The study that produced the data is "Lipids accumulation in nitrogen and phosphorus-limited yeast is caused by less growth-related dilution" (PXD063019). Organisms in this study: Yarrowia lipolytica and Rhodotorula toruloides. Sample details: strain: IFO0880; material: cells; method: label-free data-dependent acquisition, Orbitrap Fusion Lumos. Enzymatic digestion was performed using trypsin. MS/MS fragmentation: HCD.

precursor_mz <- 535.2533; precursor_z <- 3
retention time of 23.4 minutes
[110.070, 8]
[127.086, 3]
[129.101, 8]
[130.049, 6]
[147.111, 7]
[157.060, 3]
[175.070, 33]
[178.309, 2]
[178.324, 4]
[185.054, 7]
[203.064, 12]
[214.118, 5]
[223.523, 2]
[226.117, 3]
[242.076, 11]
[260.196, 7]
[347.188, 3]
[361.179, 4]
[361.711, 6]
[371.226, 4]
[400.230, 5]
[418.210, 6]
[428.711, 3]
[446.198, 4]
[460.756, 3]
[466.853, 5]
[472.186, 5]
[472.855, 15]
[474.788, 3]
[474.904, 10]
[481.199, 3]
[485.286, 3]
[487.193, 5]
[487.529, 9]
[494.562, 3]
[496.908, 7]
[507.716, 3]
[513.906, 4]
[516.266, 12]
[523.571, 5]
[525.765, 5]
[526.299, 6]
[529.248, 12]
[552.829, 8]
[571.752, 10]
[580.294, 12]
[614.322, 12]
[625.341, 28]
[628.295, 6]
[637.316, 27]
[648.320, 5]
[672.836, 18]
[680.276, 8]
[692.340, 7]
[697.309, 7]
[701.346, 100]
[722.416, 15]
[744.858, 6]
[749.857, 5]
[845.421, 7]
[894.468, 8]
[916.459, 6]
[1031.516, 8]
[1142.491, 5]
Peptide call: DSGANGAHGDPVHELK
Match confidence: almost certain, 99%
Other contenders: none close
Theoretical neutral mass: 1602.7386 Da
Bonds covered: 11 of 15
Neutral mass: 1602.738 Da
Peak labels:
147.111	y1+ +K
260.196	y2+ +L
526.299	y4+ +HE
722.416	y6+ +PV
361.711	y6++
894.468	y8+ +GD
1031.516	y9+ +H
516.266	y9++
580.294	y11++ +GA
637.316	y12++ +N
672.836	y13++ +A
701.346	y14++ +G
744.858	y15++ +S
496.908	y15+++
203.064	b2+ +DS
129.101	y1-H2O+
371.226	y3-H2O+
692.340	y14-H2O++
185.054	b2-H2O+
242.076	b3-H2O+
175.070	a2+
529.248	p-H2O+++
110.070	imm H